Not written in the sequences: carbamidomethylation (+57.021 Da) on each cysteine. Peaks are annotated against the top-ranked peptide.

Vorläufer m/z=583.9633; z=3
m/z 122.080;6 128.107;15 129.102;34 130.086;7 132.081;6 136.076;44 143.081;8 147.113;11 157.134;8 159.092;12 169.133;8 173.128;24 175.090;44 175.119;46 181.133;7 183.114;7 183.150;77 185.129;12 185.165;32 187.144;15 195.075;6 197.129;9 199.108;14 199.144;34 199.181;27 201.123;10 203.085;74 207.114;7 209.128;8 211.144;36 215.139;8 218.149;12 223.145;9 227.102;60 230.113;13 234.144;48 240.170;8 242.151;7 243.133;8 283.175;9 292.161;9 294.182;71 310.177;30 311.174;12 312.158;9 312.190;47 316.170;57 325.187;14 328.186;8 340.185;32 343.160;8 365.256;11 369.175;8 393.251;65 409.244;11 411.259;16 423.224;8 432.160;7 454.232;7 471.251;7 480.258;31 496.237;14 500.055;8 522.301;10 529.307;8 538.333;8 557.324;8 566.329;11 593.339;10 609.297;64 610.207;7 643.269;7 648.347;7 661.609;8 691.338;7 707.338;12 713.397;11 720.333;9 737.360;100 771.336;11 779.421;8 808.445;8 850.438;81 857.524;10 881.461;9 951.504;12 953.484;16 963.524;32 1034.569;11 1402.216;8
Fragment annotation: y1 at 147.113 | y2 at 234.144 | y3^2+ at 175.090 | y4 at 496.237 | y5 at 643.269 | y6 at 771.336 | b2 at 211.144 | b3 at 312.190 | b4 at 411.259 | y1-H2O at 129.102 | y1-NH3 at 130.086 | y6-CH4SO at 707.338 | b3-H2O at 294.182 | b4-H2O at 393.251 | a2 at 183.150 | PEL internal at 340.185 | LTQQ internal at 471.251
Leading candidate: [+26.0157]-ALTVPELTQQM[+15.9949]FDSK [90%]
Error: +1.5 ppm
Explained intensity: 30%
Bonds covered: 9 of 14
Order not shown by the fragments: A1-L2, P5-Q9

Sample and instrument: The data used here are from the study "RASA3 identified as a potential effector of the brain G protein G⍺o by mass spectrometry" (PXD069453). Biological source: Mus musculus. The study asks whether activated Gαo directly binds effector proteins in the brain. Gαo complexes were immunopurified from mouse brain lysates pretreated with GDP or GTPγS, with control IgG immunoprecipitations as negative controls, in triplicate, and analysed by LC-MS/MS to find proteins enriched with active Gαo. Recorded for this sample: material: whole brain lysate immunoprecipitate; treatment: anti-Gαo IP, GTPγS; dose: 100 µM nucleotide; extract: gel plug in-gel tryptic digest. The enzyme used for digestion was trypsin. Spectra were recorded on Q Exactive Plus using HCD fragmentation.